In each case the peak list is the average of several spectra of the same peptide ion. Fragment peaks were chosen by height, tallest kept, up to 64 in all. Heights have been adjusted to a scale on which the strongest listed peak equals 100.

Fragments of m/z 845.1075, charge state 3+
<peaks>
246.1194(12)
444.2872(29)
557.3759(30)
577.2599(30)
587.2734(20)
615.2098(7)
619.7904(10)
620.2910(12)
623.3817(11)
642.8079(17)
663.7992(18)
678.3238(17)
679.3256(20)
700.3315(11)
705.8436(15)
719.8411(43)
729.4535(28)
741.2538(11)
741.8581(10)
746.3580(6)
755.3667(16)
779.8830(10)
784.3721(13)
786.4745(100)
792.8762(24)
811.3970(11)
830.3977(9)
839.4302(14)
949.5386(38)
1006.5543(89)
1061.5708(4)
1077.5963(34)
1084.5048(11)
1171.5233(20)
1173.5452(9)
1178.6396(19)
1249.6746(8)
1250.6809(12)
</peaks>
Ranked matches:
- ISVLTHC[Carbamidomethyl]N[Deamidated]TGSLATAGYGTALGVIR: 99%
Molecular formula: C109H181N31O36S
Monoisotopic mass: 2532.3006 Da
Matched intensity: 74%
Cleavages seen: 12 of 24
Protein's organism: Zea mays
Annotation: y4 (444.2872) | y5 (557.3759) | b11-H2O++ (577.2599) | b12++ (642.8079) | b13++ (678.3238) | b14-H2O++ (719.8411) | y7 (729.4535) | b15-H2O++ (755.3667) | b16-NH3++ (784.3721) | y8 (786.4745) | b16++ (792.8762) | b7 (811.3970) | prec-NH3+++ (839.4302) | y9 (949.5386) | y10 (1006.5543) | y11 (1077.5963) | b10 (1084.5048) | b11 (1171.5233) | y12 (1178.6396) | y13 (1249.6746)

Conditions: Species: Zea mays. The fragmentation method was CID.